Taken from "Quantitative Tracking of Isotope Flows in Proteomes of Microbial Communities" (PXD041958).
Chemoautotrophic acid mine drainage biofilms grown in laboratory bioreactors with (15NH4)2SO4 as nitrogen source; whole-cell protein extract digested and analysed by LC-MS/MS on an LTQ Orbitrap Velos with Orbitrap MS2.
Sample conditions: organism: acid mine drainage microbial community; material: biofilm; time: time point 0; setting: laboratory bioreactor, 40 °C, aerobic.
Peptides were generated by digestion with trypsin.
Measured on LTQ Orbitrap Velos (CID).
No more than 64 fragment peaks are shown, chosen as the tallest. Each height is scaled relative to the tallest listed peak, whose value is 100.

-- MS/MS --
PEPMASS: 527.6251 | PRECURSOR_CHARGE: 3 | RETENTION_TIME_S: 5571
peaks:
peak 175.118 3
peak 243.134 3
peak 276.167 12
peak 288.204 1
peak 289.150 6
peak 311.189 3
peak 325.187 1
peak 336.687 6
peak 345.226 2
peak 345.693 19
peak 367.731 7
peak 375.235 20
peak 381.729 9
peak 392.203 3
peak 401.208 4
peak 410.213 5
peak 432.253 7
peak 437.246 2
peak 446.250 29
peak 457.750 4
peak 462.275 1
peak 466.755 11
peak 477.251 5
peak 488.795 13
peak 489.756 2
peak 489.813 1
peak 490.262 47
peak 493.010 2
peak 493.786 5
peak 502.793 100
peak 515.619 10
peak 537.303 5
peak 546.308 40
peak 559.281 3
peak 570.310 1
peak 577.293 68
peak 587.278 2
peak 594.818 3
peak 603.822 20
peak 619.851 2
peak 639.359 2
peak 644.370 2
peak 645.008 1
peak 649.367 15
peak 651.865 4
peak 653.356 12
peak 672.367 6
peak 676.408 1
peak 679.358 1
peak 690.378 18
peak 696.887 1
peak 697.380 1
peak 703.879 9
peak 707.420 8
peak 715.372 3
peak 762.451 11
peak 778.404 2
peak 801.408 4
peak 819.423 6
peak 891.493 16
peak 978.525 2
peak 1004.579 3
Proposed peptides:
1. GIDHLILELSDVTR, probability 99%
Modifications: none | Elemental formula: C69H117N19O23 | Precursor error: -2.2 ppm | Order not fixed by the main ion series: G1-I6
Identified fragments: 175.118 y1; 276.167 y2; 375.235 y3; 490.262 y4; 577.293 y5; 289.150 y5^2+; 690.378 y6; 345.693 y6^2+; 819.423 y7; 410.213 y7^2+; 466.755 y8^2+; 649.367 b6; 325.187 b6^2+; 762.451 b7; 381.729 b7^2+; 891.493 b8; 446.250 b8^2+; 1004.579 b9; 502.793 b9^2+; 546.308 b10^2+; 603.822 b11^2+; 653.356 b12^2+; 703.879 b13^2+; 559.281 y5-H2O; 672.367 y6-H2O; 336.687 y6-H2O^2+; 801.408 y7-H2O; 401.208 y7-H2O^2+; 457.750 y8-H2O^2+; 639.359 y11-H2O^2+; 437.246 b8-H2O^2+; 493.786 b9-H2O^2+; 537.303 b10-H2O^2+; 594.818 b11-H2O^2+; 243.134 int. LE